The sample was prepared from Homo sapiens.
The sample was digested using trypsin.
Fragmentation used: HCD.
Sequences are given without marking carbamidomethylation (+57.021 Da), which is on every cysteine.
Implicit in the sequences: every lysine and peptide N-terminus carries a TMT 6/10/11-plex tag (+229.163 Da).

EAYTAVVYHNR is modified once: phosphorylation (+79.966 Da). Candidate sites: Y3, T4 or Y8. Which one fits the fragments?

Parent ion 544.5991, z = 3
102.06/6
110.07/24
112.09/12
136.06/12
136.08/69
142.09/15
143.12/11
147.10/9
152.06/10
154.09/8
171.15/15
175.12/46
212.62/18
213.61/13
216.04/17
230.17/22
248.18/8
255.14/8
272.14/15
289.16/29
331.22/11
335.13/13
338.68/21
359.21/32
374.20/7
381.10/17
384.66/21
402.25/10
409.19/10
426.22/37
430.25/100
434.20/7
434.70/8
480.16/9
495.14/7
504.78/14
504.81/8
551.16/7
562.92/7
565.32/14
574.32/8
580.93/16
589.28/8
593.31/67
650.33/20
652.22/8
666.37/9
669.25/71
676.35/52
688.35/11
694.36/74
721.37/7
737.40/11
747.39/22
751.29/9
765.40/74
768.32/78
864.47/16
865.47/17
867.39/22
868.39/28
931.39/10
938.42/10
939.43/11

The modification is placed on Y8, which gives EAYTAVVY[+79.9663]HNR. A modification at Y8 accounts for b4 at 694.36, b5 at 765.40 and y5 at 768.32, whereas one at T4 does not. The fragment evidence, b4 at 694.36, b5 at 765.40 and y5 at 768.32, agrees with Y8 but not with Y3.

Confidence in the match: almost certain
Ion assignments: 175.12 is y1 | 289.16 is y2 | 426.22 is y3 | 213.61 is y3++ | 669.25 is y4 | 335.13 is y4++ | 768.32 is y5 | 384.66 is y5++ | 867.39 is y6 | 434.20 is y6++ | 938.42 is y7 | 359.21 is b1 | 430.25 is b2 | 593.31 is b3 | 694.36 is b4 | 765.40 is b5 | 864.47 is b6 | 272.14 is y2-NH3 | 409.19 is y3-NH3 | 652.22 is y4-NH3 | 751.29 is y5-NH3 | 676.35 is b4-H2O | 747.39 is b5-H2O | 331.22 is a1 | 402.25 is a2 | 565.32 is a3 | 666.37 is a4 | 737.40 is a5 | 381.10 is internal-Y[+79.9663]H | 480.16 is internal-VY[+79.9663]H | 495.14 is internal-Y[+79.9663]HN | 102.06 is imm(E) | 110.07 is imm(H) | 112.09 is imm(R-NH3) | 136.08 is imm(Y) | 216.04 is imm(Y(ph)) | 230.17 is tag ion | 434.70 is y6++ M+1 | 865.47 is b6 M+1 | 939.43 is y7 M+1